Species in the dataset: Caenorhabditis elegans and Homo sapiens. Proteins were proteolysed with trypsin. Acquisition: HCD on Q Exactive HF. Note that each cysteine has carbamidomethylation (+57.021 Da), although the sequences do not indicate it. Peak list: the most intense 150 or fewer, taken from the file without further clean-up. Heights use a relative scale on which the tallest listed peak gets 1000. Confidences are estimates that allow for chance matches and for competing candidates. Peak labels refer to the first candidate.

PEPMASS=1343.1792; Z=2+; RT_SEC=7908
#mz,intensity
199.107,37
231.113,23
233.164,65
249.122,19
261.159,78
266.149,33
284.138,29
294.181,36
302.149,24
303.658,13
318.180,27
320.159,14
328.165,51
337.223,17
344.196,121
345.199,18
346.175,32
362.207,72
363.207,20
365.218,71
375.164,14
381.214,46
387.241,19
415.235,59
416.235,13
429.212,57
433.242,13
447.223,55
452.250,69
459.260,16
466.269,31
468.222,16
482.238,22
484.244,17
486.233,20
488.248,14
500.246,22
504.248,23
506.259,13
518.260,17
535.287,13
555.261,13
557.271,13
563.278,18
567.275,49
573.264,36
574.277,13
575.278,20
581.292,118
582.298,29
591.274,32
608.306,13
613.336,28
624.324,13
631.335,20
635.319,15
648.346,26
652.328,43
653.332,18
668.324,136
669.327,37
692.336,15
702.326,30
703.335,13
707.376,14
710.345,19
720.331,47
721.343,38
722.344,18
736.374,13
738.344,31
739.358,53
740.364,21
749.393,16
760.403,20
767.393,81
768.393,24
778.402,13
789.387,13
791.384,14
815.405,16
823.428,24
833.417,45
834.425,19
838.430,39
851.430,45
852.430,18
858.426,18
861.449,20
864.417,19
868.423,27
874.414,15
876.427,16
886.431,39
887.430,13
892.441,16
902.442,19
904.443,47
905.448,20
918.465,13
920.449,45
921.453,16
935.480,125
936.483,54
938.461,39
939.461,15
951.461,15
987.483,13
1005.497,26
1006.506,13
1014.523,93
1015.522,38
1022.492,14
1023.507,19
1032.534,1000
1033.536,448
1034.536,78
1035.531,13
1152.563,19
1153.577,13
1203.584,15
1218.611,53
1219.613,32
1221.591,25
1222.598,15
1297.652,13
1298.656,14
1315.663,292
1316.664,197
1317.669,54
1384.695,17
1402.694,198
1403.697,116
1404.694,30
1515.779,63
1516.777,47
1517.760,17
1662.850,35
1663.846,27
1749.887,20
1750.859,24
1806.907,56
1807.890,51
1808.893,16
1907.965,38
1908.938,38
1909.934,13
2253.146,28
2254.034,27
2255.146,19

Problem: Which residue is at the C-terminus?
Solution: Lysine (K)

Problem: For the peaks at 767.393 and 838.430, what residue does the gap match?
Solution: With a residue mass of 71.037, alanine (A) matches the gap of 71.037.

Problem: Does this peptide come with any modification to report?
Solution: No modifications to list.

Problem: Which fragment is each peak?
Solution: y2+ (294.181), y3+ (381.214), y4+ (452.250), y5+ (567.275), y6+ (668.324), y7+ (767.393), y8+ (838.430), y9+ (935.480), y10+ (1032.534), y11+ (1218.611), y12+ (1315.663), y13+ (1402.694), y14+ (1515.779), y15+ (1662.850), y16+ (1749.887), y17+ (1806.907), y18+ (1907.965), y21+ (2253.146), b2+ (261.159), b3+ (362.207), b4+ (433.242), b7+ (778.402), b10+ (1023.507), b16+ (1750.859), y10-H2O+ (1014.523), y12-H2O+ (1297.652), y12-NH3+ (1298.656), y13-H2O+ (1384.695), b3-H2O+ (344.196), b4-H2O+ (415.235), b6-H2O+ (613.336), b7-H2O+ (760.403), b8-H2O+ (861.449), b9-H2O+ (918.465), b10-H2O+ (1005.497), b11-H2O+ (1152.563), a2+ (233.164), internal PT (199.107), internal FT-H2O (231.113), internal FT (249.122), internal PPA (266.149), internal PW (284.138), internal FTA-H2O (302.149), internal FTA (320.159), internal PTF-H2O (328.165), internal PTF (346.175), internal PPAV (365.218), internal PTFT (447.223), internal PPAVT (466.269), internal SPWP (468.222), internal PTFTG (504.248), internal PPAVTD (581.292), internal PTFTGS (591.274), internal PWPPAV (648.346), b3-H2O+ iso1 (345.199), b3+ iso1 (363.207), b4-H2O+ iso1 (416.235), internal PPAVTD iso1 (582.298), y6+ iso1 (669.327), y7+ iso1 (768.393), y9+ iso1 (936.483), b10-H2O+ iso1 (1006.506), y10-H2O+ iso1 (1015.522), y10+ iso1 (1033.536), y10+ iso2 (1034.536), y10+ iso3 (1035.531), y11+ iso1 (1219.613), y12+ iso1 (1316.664), y12+ iso2 (1317.669), y13+ iso1 (1403.697), y13+ iso2 (1404.694), y14+ iso1 (1516.777), y15+ iso1 (1663.846)

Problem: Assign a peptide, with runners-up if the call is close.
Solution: LFTAPTFTGSFLSPWPPAVTDASFK [almost certain]

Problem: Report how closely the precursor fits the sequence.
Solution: The theoretical value, m/z 1343.1836, yields a relative error of -3.3 ppm.